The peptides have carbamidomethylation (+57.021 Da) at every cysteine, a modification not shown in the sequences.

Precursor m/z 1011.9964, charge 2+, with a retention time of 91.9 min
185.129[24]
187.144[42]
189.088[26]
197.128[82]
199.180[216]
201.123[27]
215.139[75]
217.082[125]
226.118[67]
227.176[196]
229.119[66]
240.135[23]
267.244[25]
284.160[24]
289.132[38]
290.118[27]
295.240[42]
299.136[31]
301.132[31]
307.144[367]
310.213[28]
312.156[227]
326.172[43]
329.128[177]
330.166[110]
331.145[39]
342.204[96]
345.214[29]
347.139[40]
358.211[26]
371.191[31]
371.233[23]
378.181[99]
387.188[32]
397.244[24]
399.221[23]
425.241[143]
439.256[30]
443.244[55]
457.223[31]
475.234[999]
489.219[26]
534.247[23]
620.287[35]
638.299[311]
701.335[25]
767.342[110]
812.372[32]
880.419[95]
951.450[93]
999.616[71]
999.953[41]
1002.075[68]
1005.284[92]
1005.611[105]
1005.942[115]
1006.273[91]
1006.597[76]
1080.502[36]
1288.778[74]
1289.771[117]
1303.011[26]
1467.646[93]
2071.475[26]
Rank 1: LLDTLGCGLEALEYPACK (99%)
Mods: only the fixed ones
Molecular formula: C88H143N21O29S2
Error: -1.0 ppm
Backbone bonds with an ion: 12 of 17
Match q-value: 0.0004
Neutral mass: 2021.978 Da
Cleavage: one end was not made by the enzyme
Residues whose order the peaks leave open: G6-L9, C17-K18
Peaks accounted for:
- internal AL, 185.129
- internal TL-CO, 187.144
- internal DT-CO, 189.088
- internal TL-H2O, 197.128
- a2, 199.180
- internal LD-CO, 201.123
- internal TL, 215.139
- internal DT, 217.082
- b2, 227.176
- internal LD, 229.119
- y2-H2O, 289.132
- y2-NH3, 290.118
- y2, 307.144
- internal LDT-H2O, 312.156
- internal PAC, 329.128
- internal LDT, 330.166
- internal LGC, 331.145
- b3, 342.204
- internal GLEA, 371.191
- y3, 378.181
- internal DTLG, 387.188
- b4-H2O, 425.241
- b4, 443.244
- y4-H2O, 457.223
- y4, 475.234
- y5, 638.299
- y6, 767.342
- y7, 880.419
- y8, 951.450
- y9, 1080.502
- y13, 1467.646

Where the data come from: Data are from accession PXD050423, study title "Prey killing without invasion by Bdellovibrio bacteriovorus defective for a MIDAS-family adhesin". Proteomics of empty E. coli prey bdelloplasts left after predation by a Bdellovibrio bacteriovorus mutant lacking the MIDAS adhesin gene bd0875. The aim was to show that predator proteins secreted during failed invasion remain in the dead prey. A single enriched sample was analysed. The sample: organism: Escherichia coli prey with Bdellovibrio bacteriovorus predator; strain: B. bacteriovorus HD100 Δbd0875 on E. coli S17-1; material: empty bdelloplasts enriched by Percoll gradient; genotype: predator deletion of bd0875 (MIDAS adhesin). The digesting enzyme was trypsin. Which instrument and fragmentation? Q Exactive and HCD.